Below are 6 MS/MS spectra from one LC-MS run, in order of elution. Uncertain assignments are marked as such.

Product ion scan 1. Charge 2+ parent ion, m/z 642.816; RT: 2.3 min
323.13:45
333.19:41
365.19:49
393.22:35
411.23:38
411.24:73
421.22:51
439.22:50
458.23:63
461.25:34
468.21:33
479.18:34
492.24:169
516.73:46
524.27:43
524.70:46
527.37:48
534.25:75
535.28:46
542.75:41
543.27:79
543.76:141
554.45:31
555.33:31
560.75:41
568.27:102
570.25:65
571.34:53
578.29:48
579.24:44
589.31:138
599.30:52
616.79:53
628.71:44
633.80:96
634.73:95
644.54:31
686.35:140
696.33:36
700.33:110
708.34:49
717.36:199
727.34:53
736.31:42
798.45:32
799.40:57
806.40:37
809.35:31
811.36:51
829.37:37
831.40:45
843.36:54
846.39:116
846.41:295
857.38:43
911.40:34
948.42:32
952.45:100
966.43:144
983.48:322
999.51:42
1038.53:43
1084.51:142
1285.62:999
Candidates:
#1 SLTHEQQQSAR (0.99)
Fragment annotation: 333.19 is y3 +SAR | 461.25 is y4 +Q | 589.31 is y5 +Q | 717.36 is y6 +Q | 846.41 is y7 +E | 983.48 is y8 +H | 492.24 is y8^2+ | 1084.51 is y9 +T | 542.75 is y9^2+ | 599.30 is y10^2+ +L | 439.22 is b4 | 568.27 is b5 +E | 696.33 is b6 +Q | 952.45 is b8 +QQ | 700.33 is y6-NH3 | 829.37 is y7-NH3 | 966.43 is y8-NH3 | 534.25 is y9-NH3^2+ | 421.22 is b4-H2O | 468.21 is b8-NH3^2+ | 633.80 is precursor-H2O^2+

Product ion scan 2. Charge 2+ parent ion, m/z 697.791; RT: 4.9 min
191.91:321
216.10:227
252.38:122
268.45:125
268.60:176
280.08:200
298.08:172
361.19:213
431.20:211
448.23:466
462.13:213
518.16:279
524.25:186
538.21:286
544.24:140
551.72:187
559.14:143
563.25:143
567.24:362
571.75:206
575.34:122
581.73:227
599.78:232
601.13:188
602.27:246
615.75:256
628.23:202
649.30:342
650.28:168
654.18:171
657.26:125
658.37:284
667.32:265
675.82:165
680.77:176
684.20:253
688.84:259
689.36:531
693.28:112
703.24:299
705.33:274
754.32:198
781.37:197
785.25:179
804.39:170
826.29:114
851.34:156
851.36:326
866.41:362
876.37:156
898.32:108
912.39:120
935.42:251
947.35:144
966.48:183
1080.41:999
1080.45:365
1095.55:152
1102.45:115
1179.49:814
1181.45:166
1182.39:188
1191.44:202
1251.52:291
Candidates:
#1 [Carbamidomethyl]-SAVDNC[Carbamidomethyl]QDSWR (0.45)
Fragment annotation: 448.23 is y3 +SWR | 563.25 is y4 +D | 851.34 is y6 +C[Carbamidomethyl]Q | 1080.41 is y8 +DN | 1179.49 is y9 +V | 216.10 is b2 +[Carbamidomethyl]-SA | 544.24 is b5 +VDN | 947.35 is b8 +C[Carbamidomethyl]QD | 431.20 is y3-NH3 | 581.73 is y9-NH3^2+

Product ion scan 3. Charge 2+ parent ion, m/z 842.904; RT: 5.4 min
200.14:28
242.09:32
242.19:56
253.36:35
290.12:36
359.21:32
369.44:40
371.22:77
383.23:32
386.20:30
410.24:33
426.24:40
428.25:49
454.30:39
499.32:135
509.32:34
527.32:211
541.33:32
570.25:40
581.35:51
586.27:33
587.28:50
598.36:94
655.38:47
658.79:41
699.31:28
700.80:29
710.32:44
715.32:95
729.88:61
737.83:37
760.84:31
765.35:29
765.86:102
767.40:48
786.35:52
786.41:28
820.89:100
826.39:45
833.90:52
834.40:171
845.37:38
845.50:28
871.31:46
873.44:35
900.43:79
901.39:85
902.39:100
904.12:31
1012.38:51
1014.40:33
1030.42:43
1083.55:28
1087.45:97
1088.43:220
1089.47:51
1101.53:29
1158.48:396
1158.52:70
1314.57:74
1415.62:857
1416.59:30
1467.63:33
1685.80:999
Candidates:
#1 [Carbamidomethyl]-VLTGVAGEDAEC[Carbamidomethyl]HAAK (0.75)
Fragment annotation: 426.24 is y4 | 586.27 is y5 +C[Carbamidomethyl] | 715.32 is y6 +E | 786.35 is y7 +A | 901.39 is y8 +D | 1030.42 is y9 +E | 1087.45 is y10 +G | 1158.48 is y11 +A | 1314.57 is y13 +GV | 1415.62 is y14 +T | 371.22 is b3 +[Carbamidomethyl]-VLT | 428.25 is b4 +G | 527.32 is b5 +V | 598.36 is b6 +A | 655.38 is b7 +G | 1467.63 is b14 | 699.31 is y14-H2O^2+ | 410.24 is b4-H2O | 509.32 is b5-H2O | 760.84 is b15-H2O^2+ | 242.19 is a2 | 499.32 is a5 | 833.90 is precursor-H2O^2+ | 834.40 is precursor-NH3^2+

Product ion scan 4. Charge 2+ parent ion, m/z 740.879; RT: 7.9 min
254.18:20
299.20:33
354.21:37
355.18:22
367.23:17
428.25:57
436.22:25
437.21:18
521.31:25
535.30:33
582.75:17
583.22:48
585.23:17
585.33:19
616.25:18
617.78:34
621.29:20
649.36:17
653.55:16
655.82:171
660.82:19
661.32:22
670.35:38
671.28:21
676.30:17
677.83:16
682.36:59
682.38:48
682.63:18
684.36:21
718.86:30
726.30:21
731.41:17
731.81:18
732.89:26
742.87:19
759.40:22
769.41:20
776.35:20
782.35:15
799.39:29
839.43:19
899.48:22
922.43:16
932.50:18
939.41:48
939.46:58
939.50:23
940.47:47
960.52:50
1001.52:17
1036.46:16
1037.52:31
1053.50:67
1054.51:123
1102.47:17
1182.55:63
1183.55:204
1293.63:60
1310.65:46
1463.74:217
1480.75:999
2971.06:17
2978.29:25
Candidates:
#1 [Carbamidomethyl]-LKENQEFVNFR (0.90)
Fragment annotation: 436.22 is y3 +NFR | 535.30 is y4 +V | 682.36 is y5 +F | 939.46 is y7 +QE | 1053.50 is y8 +N | 1182.55 is y9 +E | 1310.65 is y10 +K | 655.82 is y10^2+ | 299.20 is b2 +[Carbamidomethyl]-LK | 428.25 is b3 +E | 670.35 is b5 +NQ | 799.39 is b6 +E | 922.43 is y7-NH3 | 1036.46 is y8-NH3 | 1293.63 is y10-NH3

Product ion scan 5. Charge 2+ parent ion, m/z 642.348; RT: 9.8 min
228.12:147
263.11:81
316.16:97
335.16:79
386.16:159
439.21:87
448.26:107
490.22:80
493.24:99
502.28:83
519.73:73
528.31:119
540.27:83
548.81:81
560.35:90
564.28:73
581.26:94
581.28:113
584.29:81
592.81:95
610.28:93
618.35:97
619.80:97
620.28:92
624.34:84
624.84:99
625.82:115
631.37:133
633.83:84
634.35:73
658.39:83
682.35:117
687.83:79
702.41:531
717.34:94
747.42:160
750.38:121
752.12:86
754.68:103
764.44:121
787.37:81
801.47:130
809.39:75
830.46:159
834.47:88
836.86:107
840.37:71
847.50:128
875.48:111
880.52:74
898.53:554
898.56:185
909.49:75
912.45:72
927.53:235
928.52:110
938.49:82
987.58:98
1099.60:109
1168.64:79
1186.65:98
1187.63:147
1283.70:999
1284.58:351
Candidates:
#1 PSNSPVAALAATGK (0.99)
Fragment annotation: 560.35 is y6 | 631.37 is y7 +A | 702.41 is y8 +A | 801.47 is y9 +V | 898.53 is y10 +P | 1099.60 is y12 +NS | 1186.65 is y13 +S | 880.52 is y10-H2O | 1168.64 is y13-H2O | 564.28 is b6-H2O | 633.83 is precursor-NH3^2+ | 1283.70 is precursor

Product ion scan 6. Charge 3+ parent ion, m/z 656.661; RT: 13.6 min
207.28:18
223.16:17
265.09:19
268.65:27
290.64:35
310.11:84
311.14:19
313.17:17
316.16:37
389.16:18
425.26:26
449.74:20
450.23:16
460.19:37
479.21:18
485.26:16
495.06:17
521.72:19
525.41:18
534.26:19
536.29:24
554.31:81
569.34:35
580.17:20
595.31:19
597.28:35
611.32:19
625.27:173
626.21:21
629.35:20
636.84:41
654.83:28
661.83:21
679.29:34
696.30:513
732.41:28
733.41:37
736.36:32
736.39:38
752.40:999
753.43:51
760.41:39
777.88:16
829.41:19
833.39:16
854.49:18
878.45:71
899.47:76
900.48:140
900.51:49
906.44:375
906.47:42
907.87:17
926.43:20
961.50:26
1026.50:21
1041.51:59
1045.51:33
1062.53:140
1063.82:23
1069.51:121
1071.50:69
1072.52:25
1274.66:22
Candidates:
#1 [Carbamidomethyl]-DHPAFAPLYFPTELHR (0.50)
#2 DH[Carbamidomethyl]PAFAPLYFPTELHR (0.15)
#3 D[Carbamidomethyl]HPAFAPLYFPTELHR (0.10)
The doubt is over which residue is modified.
Fragment annotation under the best match: 425.26 is y3 +LHR | 554.31 is y4 +E | 752.40 is y6 +PT | 899.47 is y7 +F | 1062.53 is y8 +Y | 636.84 is y10^2+ +PL | 310.11 is b2 +[Carbamidomethyl]-DH | 625.27 is b5 +PAF | 696.30 is b6 +A | 906.44 is b8 +PL | 1069.51 is b9 +Y | 536.29 is y4-H2O | 268.65 is y4-H2O^2+ | 1045.51 is y8-NH3 | 389.16 is b3-H2O | 460.19 is b4-H2O | 597.28 is a5 | 878.45 is a8 | 1041.51 is a9 | 311.14 is int YF | 316.16 is int PAF

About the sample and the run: Sample organism: Mus musculus. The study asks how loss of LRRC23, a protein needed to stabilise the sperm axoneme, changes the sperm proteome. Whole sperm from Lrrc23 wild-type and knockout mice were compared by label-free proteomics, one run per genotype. Sperm lysed in 6 M urea, methanol-chloroform precipitation, Rapigest, DTT reduction, iodoacetamide alkylation, in-solution trypsin digestion, C18 tip cleanup; nanoLC C18 18-min gradient on timsTOF Pro, positive mode. The sample: material: sperm; genotype: wild type; extract: urea lysate, trypsin digest. Proteins were proteolysed with trypsin. Source instrument: timsTOF Pro.